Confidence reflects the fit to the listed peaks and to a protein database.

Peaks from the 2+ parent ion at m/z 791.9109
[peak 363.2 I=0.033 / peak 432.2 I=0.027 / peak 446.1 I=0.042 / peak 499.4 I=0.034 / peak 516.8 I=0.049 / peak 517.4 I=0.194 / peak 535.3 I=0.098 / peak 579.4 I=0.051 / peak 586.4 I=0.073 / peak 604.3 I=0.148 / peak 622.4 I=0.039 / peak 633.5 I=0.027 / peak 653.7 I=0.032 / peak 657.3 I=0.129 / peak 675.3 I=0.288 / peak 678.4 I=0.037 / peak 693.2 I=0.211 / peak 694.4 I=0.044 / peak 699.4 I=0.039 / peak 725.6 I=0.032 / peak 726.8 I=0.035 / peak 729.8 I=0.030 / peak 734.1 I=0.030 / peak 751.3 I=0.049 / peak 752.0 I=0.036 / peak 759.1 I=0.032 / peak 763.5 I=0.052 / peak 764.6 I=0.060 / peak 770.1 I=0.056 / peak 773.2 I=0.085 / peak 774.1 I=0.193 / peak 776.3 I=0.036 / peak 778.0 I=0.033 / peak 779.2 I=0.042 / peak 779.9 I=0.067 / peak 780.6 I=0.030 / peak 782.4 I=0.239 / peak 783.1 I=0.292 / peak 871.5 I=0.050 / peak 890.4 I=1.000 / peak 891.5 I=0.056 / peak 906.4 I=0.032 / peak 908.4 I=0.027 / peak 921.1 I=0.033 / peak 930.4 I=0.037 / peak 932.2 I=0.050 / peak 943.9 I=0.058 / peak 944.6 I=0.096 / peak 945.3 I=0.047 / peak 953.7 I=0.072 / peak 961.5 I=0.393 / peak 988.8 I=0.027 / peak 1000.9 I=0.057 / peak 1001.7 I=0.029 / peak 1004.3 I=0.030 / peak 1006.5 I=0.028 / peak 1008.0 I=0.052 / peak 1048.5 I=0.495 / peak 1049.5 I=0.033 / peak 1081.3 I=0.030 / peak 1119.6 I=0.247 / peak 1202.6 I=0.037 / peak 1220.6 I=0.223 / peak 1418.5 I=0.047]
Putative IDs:
1. FSGATASAPVDFTAIK - firm, 99%
Calculated monoisotopic mass: 1581.8039 Da
Precursor mass error: +2.1 ppm
Matched intensity: 62%
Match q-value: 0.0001
Order not fixed by the main ion series: F1-A4, P9-V10, T13-K16
Marked peaks: y8 = 890.4, y10 = 1048.5, y9 = 961.5, prec-H2O²⁺ = 783.1, b8-H2O = 675.3, y11 = 1119.6, y12 = 1220.6, b8 = 693.2, b7-H2O = 604.3, b6 = 535.3, y9-NH3 = 944.6, y8 13C = 891.5, y5 = 579.4, b10-H2O = 871.5, y6 = 694.4, b5-H2O = 446.1, y12-H2O = 1202.6, y7-NH3 = 776.3, y10 13C = 1049.5, b4 = 363.2, b11 = 1004.3, y4 = 432.2

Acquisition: The study's record names Bathymodiolus thermophilus and Bathymodiolus azoricus. The enzyme used for digestion was trypsin. Fragment masses are of low resolution, good to about 0.5 m/z.